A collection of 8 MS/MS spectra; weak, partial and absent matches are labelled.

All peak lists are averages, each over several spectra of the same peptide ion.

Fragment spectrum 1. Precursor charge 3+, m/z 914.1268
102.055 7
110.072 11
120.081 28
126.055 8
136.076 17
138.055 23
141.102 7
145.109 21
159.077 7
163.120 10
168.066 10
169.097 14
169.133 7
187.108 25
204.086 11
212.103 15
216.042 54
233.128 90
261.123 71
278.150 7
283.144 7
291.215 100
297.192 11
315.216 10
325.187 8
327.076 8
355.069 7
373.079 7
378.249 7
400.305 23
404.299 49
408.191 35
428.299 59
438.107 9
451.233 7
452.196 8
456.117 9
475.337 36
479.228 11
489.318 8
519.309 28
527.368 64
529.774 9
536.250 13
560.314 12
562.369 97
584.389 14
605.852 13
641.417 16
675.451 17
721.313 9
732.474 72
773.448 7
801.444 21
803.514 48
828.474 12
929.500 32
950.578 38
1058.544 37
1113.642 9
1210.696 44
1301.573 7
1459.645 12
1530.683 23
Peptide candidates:
- (+144.10)-IGIVGGC(+57.02)QEY(+79.97)TGAPYFAGISALK(+144.10) | moderate
- (+144.10)-IGIVGGC(+57.02)QEYT(+79.97)GAPYFAGISALK(+144.10) | very weak
Peak labels for the first candidate: immonium E at 102.055, immonium F at 120.081, immonium Y at 136.076, AP-CO internal at 141.102, whole tag at 145.109, TG internal at 159.077, AP internal at 169.097, immonium Y(ph) at 216.042, PY-CO internal at 233.128, PY internal at 261.123, y1 at 291.215, b2 at 315.216, EY(+79.97)-H2O internal at 355.069, EY(+79.97) internal at 373.079, a3 at 400.305, y2 at 404.299, PYF internal at 408.191, b3 at 428.299, y3 at 475.337, APYF internal at 479.228, b4 at 527.368, PYFAG internal at 536.250, y4 at 562.369, b5 at 584.389, y10(2+) at 605.852, b6 at 641.417, y5 at 675.451, y6 at 732.474, a7 at 773.448, b7 at 801.444, y7 at 803.514, b8 at 929.500, y8 at 950.578, b9 at 1058.544, y9 at 1113.642, y10 at 1210.696, b10 at 1301.573, b12 at 1459.645, b13 at 1530.683

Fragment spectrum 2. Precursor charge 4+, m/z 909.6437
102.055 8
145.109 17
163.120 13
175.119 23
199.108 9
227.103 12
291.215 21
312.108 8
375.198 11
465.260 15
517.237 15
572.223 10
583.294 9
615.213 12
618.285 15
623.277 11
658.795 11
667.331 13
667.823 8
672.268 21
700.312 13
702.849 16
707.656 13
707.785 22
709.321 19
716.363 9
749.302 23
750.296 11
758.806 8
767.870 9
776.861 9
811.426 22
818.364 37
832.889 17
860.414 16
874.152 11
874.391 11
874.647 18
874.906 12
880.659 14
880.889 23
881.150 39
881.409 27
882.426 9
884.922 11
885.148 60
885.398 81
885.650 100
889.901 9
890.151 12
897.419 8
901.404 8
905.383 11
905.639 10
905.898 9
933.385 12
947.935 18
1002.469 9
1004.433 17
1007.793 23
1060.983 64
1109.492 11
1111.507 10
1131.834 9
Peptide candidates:
- (+144.10)-S(+79.97)TSDNREEAEATPETEMEAGK(+144.10)ADAEGGEAER | moderate
- (+144.10)-STS(+79.97)DNREEAEATPETEMEAGK(+144.10)ADAEGGEAER | very weak
- (+144.10)-ST(+79.97)SDNREEAEATPETEMEAGK(+144.10)ADAEGGEAER | very weak
Peak labels for the first candidate: immonium E at 102.055, whole tag at 145.109, y1 at 175.119, TP internal at 199.108, PE internal at 227.103, b1 at 312.108, y3 at 375.198, b4-H3PO4 at 517.237, b8(2+) at 572.223, b4 at 615.213, y6 at 618.285, b10-H3PO4(2+) at 623.277, b11-H3PO4(2+) at 658.795, y12(2+) at 667.331, y12(2+) isotope at 667.823, b10(2+) at 672.268, y13(2+) at 702.849, y19(3+) at 707.656, b11(2+) at 707.785, b12-H3PO4(2+) at 709.321, b12-H2O(2+) at 749.302, y8 at 818.364, y15(2+) at 832.889, precursor-H3PO4(4+) at 885.148, precursor-H3PO4(4+) isotope at 885.398, precursor-H3PO4(4+) 2nd isotope at 885.650, y16(2+) at 897.419, precursor-NH3(4+) at 905.383, precursor-NH3(4+) isotope at 905.639, precursor-NH3(4+) 2nd isotope at 905.898, y9 at 933.385, y17(2+) at 947.935, y10 at 1004.433, y27(3+) at 1007.793, y19(2+) at 1060.983, y20(2+) at 1111.507

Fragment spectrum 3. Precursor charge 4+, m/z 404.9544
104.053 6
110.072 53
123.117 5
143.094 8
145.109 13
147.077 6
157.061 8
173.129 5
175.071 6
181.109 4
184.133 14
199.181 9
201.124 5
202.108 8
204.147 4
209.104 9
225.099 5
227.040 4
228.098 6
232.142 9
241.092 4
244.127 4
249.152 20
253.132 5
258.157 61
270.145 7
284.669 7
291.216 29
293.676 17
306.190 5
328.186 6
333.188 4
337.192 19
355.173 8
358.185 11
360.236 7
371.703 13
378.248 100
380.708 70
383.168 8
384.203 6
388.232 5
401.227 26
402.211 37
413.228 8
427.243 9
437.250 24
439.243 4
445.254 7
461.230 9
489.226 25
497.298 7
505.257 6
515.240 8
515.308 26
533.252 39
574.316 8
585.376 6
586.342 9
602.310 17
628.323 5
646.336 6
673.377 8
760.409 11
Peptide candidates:
- (+144.10)-STS(+79.97)MLISSAHSK(+144.10) | strong
- (+144.10)-ST(+79.97)SMLISSAHSK(+144.10) | very weak
PTMs: an iTRAQ 4-plex tag on the N-terminus, phosphorylation on S3 and an iTRAQ 4-plex tag on K12
Chemical formula: C59[13C]6H114N17[15N]2O24PS
Matched intensity: 74%
Backbone bonds with an ion: 9 of 11
Peak labels for the first candidate: immonium M at 104.053, immonium H at 110.072, whole tag at 145.109, SS-CO internal at 147.077, SS-H2O internal at 157.061, IS-CO internal at 173.129, SS internal at 175.071, AH-CO internal at 181.109, IS internal at 201.124, a1 at 204.147, AH internal at 209.104, HS internal at 225.099, b1 at 232.142, y3-H2O(2+) at 249.152, y3(2+) at 258.157, y4-H2O(2+) at 284.669, y1 at 291.216, y4(2+) at 293.676, y5-H2O(2+) at 328.186, b2 at 333.188, y5(2+) at 337.192, y2-H2O at 360.236, y6-H2O(2+) at 371.703, y2 at 378.248, y6(2+) at 380.708, SSAH internal at 383.168, b3-H3PO4 at 402.211, y7(2+) at 437.250, MLIS internal at 445.254, y3-H2O at 497.298, y3 at 515.308, b4-H3PO4 at 533.252, y4 at 586.342, b5-H3PO4 at 646.336, y5 at 673.377, y6 at 760.409

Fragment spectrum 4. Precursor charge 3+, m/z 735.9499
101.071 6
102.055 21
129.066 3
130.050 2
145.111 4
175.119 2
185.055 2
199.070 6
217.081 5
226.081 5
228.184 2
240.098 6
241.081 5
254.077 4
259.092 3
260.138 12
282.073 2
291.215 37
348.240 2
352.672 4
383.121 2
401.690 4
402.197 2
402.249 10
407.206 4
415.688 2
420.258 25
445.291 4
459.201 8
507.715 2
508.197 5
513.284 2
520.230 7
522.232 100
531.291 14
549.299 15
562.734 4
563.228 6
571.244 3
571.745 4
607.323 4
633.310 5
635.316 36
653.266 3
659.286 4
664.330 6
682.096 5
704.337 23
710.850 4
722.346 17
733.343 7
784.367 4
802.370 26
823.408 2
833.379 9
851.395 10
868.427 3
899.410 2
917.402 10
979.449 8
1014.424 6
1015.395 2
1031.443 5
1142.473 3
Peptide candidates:
- (+144.10)-DFDISEQNDS(+79.97)S(+79.97)DEEK(+144.10) | very strong
PTMs: an iTRAQ 4-plex tag on the N-terminus, phosphorylation on S10, phosphorylation on S11 and an iTRAQ 4-plex tag on K15
Chemical formula: C78[13C]6H130N20[15N]2O43P2
Matched intensity: 71%
Backbone bonds with an ion: 11 of 14
Peak labels: immonium Q at 101.071, immonium E at 102.055, whole tag at 145.111, SE-H2O internal at 199.070, SE internal at 217.081, EE-H2O internal at 241.081, EE internal at 259.092, b1 at 260.138, y1 at 291.215, y2-H2O at 402.249, b2 at 407.206, y2 at 420.258, y7-H3PO4(2+) at 508.197, b3 at 522.232, y3-H2O at 531.291, y3 at 549.299, a4 at 607.323, b4 at 635.316, y4 at 664.330, b5-H2O at 704.337, b5 at 722.346, y5-H3PO4 at 733.343, a6 at 823.408, b6-H2O at 833.379, b6 at 851.395, b7 at 979.449

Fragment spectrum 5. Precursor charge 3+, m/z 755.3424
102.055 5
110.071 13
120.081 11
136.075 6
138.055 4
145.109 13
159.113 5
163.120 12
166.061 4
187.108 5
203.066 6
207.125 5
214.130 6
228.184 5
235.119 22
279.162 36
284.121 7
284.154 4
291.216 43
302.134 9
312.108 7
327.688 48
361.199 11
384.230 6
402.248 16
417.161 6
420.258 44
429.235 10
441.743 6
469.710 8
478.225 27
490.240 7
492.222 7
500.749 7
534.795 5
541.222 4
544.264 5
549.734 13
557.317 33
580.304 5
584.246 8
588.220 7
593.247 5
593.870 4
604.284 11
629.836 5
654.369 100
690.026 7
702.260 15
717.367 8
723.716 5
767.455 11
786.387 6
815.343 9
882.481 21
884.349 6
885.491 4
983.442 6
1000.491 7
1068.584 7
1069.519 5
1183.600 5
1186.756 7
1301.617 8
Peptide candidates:
- (+144.10)-S(+79.97)FENIS(+79.97)VDSVDLPHEK(+144.10) | very strong
PTMs: an iTRAQ 4-plex tag on the N-terminus, phosphorylation on S1, phosphorylation on S6 and an iTRAQ 4-plex tag on K16
Chemical formula: C87[13C]6H148N22[15N]2O37P2
Matched intensity: 73%
Backbone bonds with an ion: 12 of 15
Peak labels: immonium E at 102.055, immonium H at 110.071, immonium F at 120.081, whole tag at 145.109, SV-CO internal at 159.113, SV internal at 187.108, DS internal at 203.066, PH-CO internal at 207.125, PH internal at 235.119, y3(2+) at 279.162, VDS-H2O internal at 284.121, y1 at 291.216, VDS internal at 302.134, b1 at 312.108, y4(2+) at 327.688, b2-H3PO4 at 361.199, y5(2+) at 384.230, y2-H2O at 402.248, DSVD internal at 417.161, y2 at 420.258, y6(2+) at 441.743, b3-H3PO4 at 490.240, y8(2+) at 534.795, y3 at 557.317, b3 at 588.220, b4-H3PO4 at 604.284, y4 at 654.369, b4 at 702.260, b5-H3PO4 at 717.367, y5 at 767.455, b5 at 815.343, y6 at 882.481, b7-H3PO4 at 983.442, y8 at 1068.584, y9 at 1183.600

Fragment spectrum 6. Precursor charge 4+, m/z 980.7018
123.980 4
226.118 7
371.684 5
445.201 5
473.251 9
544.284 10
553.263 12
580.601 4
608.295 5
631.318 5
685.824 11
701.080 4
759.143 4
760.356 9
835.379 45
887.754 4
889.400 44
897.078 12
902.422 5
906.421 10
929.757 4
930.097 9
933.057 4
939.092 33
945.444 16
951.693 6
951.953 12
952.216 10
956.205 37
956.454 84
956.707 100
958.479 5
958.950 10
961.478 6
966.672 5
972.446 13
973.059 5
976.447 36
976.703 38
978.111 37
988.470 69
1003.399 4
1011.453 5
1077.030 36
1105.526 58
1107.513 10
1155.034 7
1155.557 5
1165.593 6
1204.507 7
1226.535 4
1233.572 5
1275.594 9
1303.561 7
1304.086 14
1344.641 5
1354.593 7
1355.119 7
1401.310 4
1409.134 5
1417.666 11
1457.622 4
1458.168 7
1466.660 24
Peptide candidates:
- (+144.10)-AGAEASEEVPQTSLSSARPGT(+79.97)PSDHQPQEATQFER | moderate
- (+144.10)-AGAEASEEVPQTS(+79.97)LSSARPGTPSDHQPQEATQFER | very weak
Peak labels for the first candidate: y3(2+) at 226.118, b4 at 473.251, b5 at 544.284, y9(2+) at 553.263, y10-H2O(2+) at 608.295, b6 at 631.318, y11(2+) at 685.824, b7 at 760.356, y14(2+) at 835.379, b8 at 889.400, b26(3+) at 939.092, precursor-H3PO4(4+) at 956.205, precursor-H3PO4(4+) isotope at 956.454, precursor-H3PO4(4+) 2nd isotope at 956.707, b18(2+) at 958.479, precursor-NH3(4+) at 976.447, precursor-NH3(4+) isotope at 976.703, y26(3+) at 978.111, b9 at 988.470, b21-H3PO4(2+) at 1077.030, y9 at 1105.526, y10 at 1233.572, y25-H2O(2+) at 1409.134, y26-H3PO4(2+) at 1417.666, y26(2+) at 1466.660

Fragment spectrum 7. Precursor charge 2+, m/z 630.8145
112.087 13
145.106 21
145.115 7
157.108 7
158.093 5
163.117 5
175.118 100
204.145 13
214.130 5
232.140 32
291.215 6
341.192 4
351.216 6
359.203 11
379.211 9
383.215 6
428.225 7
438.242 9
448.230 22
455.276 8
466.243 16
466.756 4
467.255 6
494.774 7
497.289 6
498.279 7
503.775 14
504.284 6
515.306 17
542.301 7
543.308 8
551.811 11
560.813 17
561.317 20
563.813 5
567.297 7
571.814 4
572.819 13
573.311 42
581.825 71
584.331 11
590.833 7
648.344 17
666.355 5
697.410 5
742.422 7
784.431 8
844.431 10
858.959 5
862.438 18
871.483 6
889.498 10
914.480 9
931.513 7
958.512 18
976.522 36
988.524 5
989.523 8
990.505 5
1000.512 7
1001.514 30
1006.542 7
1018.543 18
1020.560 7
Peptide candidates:
- (+144.10)-RVDVT(+79.97)SFGR | moderate
- (+144.10)-RVDVTS(+79.97)FGR | very weak
Peak labels for the first candidate: immonium R-NH3 at 112.087, whole tag at 145.106, y1-H2O at 157.108, y1-NH3 at 158.093, y1 at 175.118, y2-H2O at 214.130, y2 at 232.140, y3 at 379.211, y4-H2O at 448.230, y4 at 466.243, b8-H3PO4(2+) at 494.774, b3-H2O at 497.289, b3-NH3 at 498.279, b3 at 515.306, precursor-H3PO4(2+) at 581.825, y6-H3PO4 at 648.344, b5-H3PO4 at 697.410, b6-H3PO4 at 784.431, y8-H3PO4 at 862.438, b7-H3PO4 at 931.513, b8-H3PO4 at 988.524

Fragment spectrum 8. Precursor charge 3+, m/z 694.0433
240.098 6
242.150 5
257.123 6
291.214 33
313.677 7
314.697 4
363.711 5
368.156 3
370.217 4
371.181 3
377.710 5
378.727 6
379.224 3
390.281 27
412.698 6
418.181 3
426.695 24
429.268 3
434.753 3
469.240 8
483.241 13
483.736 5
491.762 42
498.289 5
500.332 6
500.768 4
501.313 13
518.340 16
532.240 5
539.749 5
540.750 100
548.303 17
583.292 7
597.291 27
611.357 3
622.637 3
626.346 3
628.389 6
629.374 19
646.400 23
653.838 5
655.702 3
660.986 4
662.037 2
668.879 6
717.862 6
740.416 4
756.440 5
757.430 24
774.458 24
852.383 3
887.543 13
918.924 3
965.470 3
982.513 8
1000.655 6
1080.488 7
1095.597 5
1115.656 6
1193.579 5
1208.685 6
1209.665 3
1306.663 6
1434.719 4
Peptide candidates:
- (+144.10)-RQS(+79.97)QQLDLLQQQVK(+144.10) | very strong
PTMs: an iTRAQ 4-plex tag on the N-terminus, phosphorylation on S3 and an iTRAQ 4-plex tag on K14
Chemical formula: C80[13C]6H151N26[15N]2O29P
Matched intensity: 85%
Backbone bonds with an ion: 10 of 13
Peak labels: QL internal at 242.150, QQ internal at 257.123, y1 at 291.214, b4-H3PO4(2+) at 313.677, b5-H3PO4(2+) at 377.710, y5-NH3(2+) at 379.224, y2 at 390.281, b5-NH3(2+) at 418.181, b5(2+) at 426.695, b2 at 429.268, b6(2+) at 483.241, b6(2+) isotope at 483.736, b7-H3PO4(2+) at 491.762, b3-H3PO4 at 498.289, y3-H2O at 500.332, y3-NH3 at 501.313, y3 at 518.340, b7-NH3(2+) at 532.240, b7(2+) at 540.750, b8-H3PO4(2+) at 548.303, b8(2+) at 597.291, b4-H3PO4 at 626.346, y4-H2O at 628.389, y4-NH3 at 629.374, y4 at 646.400, b9(2+) at 653.838, b10-H3PO4(2+) at 668.879, b10(2+) at 717.862, y5-NH3 at 757.430, y5 at 774.458, b5 at 852.383, y6 at 887.543, b6 at 965.470, b7-H3PO4 at 982.513, b7 at 1080.488, b8-H3PO4 at 1095.597, y8 at 1115.656, b8 at 1193.579, b9-H3PO4 at 1208.685, b9 at 1306.663, b10 at 1434.719

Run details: Derived from Mus musculus. Fragmentation = HCD.